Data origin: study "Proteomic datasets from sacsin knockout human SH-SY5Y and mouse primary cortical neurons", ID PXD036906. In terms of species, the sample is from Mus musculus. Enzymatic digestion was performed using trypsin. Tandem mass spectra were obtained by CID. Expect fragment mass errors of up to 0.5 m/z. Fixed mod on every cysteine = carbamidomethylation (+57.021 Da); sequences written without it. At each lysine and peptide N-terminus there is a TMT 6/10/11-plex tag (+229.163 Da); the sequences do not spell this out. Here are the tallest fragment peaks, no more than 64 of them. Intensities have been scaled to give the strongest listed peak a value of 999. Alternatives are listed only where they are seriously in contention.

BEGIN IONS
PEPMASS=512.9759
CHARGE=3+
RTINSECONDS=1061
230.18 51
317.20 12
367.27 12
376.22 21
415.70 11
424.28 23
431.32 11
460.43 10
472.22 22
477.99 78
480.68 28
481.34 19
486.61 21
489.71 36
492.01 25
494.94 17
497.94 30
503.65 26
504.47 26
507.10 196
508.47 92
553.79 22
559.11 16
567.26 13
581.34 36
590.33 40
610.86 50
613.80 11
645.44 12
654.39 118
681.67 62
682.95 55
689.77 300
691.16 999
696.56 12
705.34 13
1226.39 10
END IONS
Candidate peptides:
- SNQMNKK, probability 0.90
Mods: only the fixed ones | Calculated mass: 1535.9062 Da | Explained intensity: 16% | Order not fixed by the main ion series: N5-K6
Assignments: 317.20 b1; 376.22 y1; 424.28 y3^2; 489.71 y4^2; 507.10 precursor-H2O^3; 553.79 y5^2; 581.34 b6^2; 610.86 y6^2